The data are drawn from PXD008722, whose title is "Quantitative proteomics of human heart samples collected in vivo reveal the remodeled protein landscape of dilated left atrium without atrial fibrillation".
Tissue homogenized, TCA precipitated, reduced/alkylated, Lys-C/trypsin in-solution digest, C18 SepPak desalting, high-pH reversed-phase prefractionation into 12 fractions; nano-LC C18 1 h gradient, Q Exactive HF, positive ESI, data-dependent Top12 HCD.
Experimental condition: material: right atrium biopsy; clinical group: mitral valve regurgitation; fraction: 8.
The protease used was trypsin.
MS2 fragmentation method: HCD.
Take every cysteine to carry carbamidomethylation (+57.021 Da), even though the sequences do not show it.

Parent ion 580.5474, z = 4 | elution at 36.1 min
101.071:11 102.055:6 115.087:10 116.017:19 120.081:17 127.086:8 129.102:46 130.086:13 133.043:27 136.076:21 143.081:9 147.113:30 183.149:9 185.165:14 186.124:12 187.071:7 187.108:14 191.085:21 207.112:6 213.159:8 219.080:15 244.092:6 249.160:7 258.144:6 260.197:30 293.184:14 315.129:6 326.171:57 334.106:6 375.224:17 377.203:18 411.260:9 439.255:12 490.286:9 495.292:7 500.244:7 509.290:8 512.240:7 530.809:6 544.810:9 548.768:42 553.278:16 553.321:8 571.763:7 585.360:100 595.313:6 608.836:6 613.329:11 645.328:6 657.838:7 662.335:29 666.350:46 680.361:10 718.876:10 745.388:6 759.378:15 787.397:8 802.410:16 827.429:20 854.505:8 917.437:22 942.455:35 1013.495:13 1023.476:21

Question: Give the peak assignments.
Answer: 147.113 (y1 +K), 260.197 (y2 +I), 375.224 (y3 +D), 585.360 (y5 +PI), 293.184 (y5^2), 745.388 (y6 +C), 802.410 (y7 +G), 917.437 (y8 +D), 143.081 (b2 +AA), 500.244 (b6), 613.329 (b7 +L), 854.505 (b9 +KL), 509.290 (b10^2 +Y), 544.810 (b11^2 +A), 608.836 (b12^2 +Q), 666.350 (b13^2 +D), 759.378 (b15^2 +AD), 129.102 (y1-H2O), 130.086 (y1-NH3), 595.313 (b7-H2O), 657.838 (b13-NH3^2), 115.087 (a2), 186.124 (int(GK)), 187.071 (int(DA)), 244.092 (int(QD)), 315.129 (int(AQD)), 326.171 (int(PID)), 439.255 (int(PIDI)), 101.071 (immonium Q), 133.043 (immonium C(cam)), 136.076 (immonium Y)

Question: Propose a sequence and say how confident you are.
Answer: AAGKGDLKLYAQDADGCPIDIK
Conf.: secure, 99%

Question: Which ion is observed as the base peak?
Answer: The ion y5 accounts for m/z 585.360: the last 5 residues (PIDIK), charge 1+.

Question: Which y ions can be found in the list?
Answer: y1, y2, y3, y5, y6, y7 and y8.